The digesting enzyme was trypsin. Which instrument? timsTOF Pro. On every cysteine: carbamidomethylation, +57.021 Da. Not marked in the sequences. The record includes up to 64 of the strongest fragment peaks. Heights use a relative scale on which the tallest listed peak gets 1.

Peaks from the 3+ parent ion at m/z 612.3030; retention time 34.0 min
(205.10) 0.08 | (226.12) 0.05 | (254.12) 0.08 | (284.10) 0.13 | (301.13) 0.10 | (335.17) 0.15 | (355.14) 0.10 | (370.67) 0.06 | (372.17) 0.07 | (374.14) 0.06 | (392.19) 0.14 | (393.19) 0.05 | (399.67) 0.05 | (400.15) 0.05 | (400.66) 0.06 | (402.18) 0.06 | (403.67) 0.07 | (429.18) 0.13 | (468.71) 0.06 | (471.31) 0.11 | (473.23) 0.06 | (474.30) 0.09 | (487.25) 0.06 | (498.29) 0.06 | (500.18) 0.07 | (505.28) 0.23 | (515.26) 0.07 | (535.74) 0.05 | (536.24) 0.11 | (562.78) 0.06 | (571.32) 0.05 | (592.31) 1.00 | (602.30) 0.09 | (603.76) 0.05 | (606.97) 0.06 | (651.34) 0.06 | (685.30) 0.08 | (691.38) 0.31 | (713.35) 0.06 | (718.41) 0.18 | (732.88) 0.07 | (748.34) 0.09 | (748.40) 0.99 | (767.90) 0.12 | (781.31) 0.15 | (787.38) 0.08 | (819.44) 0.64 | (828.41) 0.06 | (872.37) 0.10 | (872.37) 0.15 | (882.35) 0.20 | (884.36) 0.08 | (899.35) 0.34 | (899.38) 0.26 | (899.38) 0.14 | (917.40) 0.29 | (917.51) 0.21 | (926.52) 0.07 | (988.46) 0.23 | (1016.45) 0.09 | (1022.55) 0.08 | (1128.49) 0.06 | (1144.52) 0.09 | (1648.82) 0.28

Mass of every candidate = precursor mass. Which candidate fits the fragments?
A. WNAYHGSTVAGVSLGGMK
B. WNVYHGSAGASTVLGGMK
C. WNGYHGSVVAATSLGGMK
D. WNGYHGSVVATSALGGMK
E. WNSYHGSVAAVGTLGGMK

WNAYHGSTVAGVSLGGMK, option A. b and y ions that find a matching peak: 14 for A, 6 for B, 7 for C, 6 for D and 6 for E.

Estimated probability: 99%
Labelled peaks:
335.17  y3
392.19  y4
505.28  y5
592.31  y6
691.38  y7
748.40  y8
819.44  y9
767.90  y16^2+
1648.82  y17
301.13  b2
372.17  b3
917.40  b8
1016.45  b9
1144.52  b11
284.10  b2-NH3
355.14  b3-NH3
399.67  b7-H2O^2+
899.38  b8-H2O
535.74  b10-NH3^2+
713.35  b14-H2O^2+
988.46  a9